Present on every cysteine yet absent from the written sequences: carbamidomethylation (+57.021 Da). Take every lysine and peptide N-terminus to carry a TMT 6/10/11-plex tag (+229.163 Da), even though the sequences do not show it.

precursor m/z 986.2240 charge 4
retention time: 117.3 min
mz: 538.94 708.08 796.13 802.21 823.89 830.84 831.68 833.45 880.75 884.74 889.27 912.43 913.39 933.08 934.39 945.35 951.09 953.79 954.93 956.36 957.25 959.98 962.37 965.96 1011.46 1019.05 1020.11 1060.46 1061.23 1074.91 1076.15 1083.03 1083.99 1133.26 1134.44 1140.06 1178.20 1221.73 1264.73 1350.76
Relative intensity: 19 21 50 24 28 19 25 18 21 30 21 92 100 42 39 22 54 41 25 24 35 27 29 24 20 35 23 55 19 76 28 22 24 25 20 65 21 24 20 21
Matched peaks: b11++ = 708.08, y12++ = 830.84, y13++ = 912.43, b15++ = 953.79, y15++ = 1019.05, b17++ = 1060.46, y16++ = 1083.03, y17++ = 1140.06, y19++ = 1264.73
Candidate peptides: {"AHFIM[Oxidation]DDPAGNSYLQNVYAPEDDPEM[Oxidation]KVER": "90%"}
Elemental formula: C166[13C]8H263N41[15N]2O57S2
Mass error: +0.4 ppm
Cleavages seen: 6 of 29
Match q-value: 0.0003
From protein: Zinc finger protein ZPR1 (ZPR1, O75312)
Protein positions: 401-430
Protein's organism: Homo sapiens
Residues whose order the peaks leave open: A1-N11, S12-Y13, N16-V17, A19-R30

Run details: The biological material was derived from Homo sapiens. Experimental condition: run type: fraction series; material: hiPSC-derived pancreatic endocrine cells and adult pancreatic islets (mixed in TMT pool); extract: basic pH reversed-phase peptide fraction. enzyme=trypsin. The fragmentation method was CID, and the measurements were made on Orbitrap Fusion. Fragment masses are of low resolution, good to about 0.5 m/z.